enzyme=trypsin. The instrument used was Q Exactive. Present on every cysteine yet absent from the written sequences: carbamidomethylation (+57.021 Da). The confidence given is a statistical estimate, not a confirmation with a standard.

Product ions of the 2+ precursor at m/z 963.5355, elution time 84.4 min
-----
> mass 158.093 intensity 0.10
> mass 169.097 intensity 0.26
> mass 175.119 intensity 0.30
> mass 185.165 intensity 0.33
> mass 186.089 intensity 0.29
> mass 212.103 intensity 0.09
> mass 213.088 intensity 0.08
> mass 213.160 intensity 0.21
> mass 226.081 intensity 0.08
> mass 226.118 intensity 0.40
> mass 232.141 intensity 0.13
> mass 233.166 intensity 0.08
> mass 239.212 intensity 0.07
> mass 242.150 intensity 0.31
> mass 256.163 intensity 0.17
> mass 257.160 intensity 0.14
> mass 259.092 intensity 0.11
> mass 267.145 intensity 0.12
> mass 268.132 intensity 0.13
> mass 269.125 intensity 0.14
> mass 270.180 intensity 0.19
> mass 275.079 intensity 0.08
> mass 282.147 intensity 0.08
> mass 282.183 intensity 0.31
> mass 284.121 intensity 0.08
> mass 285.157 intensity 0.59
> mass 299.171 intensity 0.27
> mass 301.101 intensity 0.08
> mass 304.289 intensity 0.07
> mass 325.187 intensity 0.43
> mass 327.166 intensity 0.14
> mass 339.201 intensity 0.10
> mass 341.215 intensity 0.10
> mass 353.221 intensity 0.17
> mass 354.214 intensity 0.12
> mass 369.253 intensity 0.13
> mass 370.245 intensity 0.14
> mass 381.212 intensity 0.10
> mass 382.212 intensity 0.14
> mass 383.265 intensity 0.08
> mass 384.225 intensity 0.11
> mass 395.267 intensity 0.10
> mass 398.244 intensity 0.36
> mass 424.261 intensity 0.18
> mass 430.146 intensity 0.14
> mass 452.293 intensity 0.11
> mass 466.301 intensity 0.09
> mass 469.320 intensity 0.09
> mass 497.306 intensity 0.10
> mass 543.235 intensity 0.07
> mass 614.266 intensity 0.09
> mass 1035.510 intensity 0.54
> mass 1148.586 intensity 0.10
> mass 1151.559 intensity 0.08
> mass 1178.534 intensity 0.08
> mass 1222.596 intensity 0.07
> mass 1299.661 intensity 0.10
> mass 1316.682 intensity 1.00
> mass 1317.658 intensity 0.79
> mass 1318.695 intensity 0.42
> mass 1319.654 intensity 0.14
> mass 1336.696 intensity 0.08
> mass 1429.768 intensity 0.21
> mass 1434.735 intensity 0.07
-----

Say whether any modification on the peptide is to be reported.
Modifications to report: none.

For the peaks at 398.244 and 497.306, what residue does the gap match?
For a gap of 99.062, the match is valine (V), with residue mass 99.068.

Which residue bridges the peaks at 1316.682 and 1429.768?
The spacing of 113.086 matches leucine or isoleucine (L/I), whose residue mass is 113.084.

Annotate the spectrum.
1316.682 → y11
285.157 → int(QGV)
1035.510 → y8
325.187 → int(PQV)
398.244 → b4
185.165 → a2
282.183 → int(LPA)
175.119 → y1
299.171 → int(LQG)
213.160 → b2
1429.768 → y12
270.180 → int(GVL)
370.245 → a4
497.306 → b5
158.093 → y1-NH3
395.267 → int(LPAL)
341.215 → b3
339.201 → int(LPQ)
1299.661 → y11-NH3
381.212 → b4-NH3
1148.586 → y9

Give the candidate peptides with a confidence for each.
VLQGVLPALPQVVCNYR - 0.99

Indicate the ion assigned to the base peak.
Assignment for m/z 1316.682: y11, i.e. the last 11 residues (PALPQVVCNYR), charge 1+.